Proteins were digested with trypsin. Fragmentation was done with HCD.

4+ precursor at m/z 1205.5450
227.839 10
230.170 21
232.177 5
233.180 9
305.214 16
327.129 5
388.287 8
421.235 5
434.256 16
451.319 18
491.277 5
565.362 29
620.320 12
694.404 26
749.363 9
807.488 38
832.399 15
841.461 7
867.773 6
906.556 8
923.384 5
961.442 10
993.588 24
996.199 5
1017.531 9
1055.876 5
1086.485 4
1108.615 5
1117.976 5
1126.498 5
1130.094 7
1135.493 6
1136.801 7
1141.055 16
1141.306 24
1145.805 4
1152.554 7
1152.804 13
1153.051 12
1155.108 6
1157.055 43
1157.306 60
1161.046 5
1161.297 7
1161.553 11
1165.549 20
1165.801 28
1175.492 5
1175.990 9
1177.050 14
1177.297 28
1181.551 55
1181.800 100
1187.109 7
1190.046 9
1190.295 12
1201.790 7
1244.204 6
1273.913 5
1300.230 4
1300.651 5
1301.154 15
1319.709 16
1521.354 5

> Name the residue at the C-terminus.
It is lysine (K).

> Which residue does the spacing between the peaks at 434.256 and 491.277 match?
Difference 57.021, in line with glycine (G) (residue mass 57.021).

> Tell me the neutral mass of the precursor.
Computed: 4818.151 Da. Method: (m/z − 1.00728) × 4.

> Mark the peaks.
451.319	y1 +K(tmtpro)
565.362	y2 +N
694.404	y3 +E
807.488	y4 +L
906.556	y5 +V
993.588	y6 +S
1108.615	y7 +D
1319.709	y9 +PN
1187.109	y15²⁺
434.256	b1 +(tmtpro)-E
491.277	b2 +G
620.320	b3 +E
749.363	b4 +E
1155.108	y15-CH4SO²⁺
832.399	b5-H3PO4
961.442	b6-H3PO4
1117.976	b14-H3PO4²⁺
327.129	int PND
305.214	intact tag

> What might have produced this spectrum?
(tmtpro)-EGEET(ph)EGS(ph)EEDDK(tmtpro)ENDK(tmtpro)TEEM(ox)PNDSVLENK(tmtpro)
Certainty: 95%

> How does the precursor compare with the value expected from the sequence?
Error in ppm: -2.3 (calculated m/z 1205.5478).

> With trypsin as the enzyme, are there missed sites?
2; cleavage was missed after K13 and K17.

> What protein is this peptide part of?
Nuclear autoantigenic sperm protein (NASP, P49321), residues 473 to 502.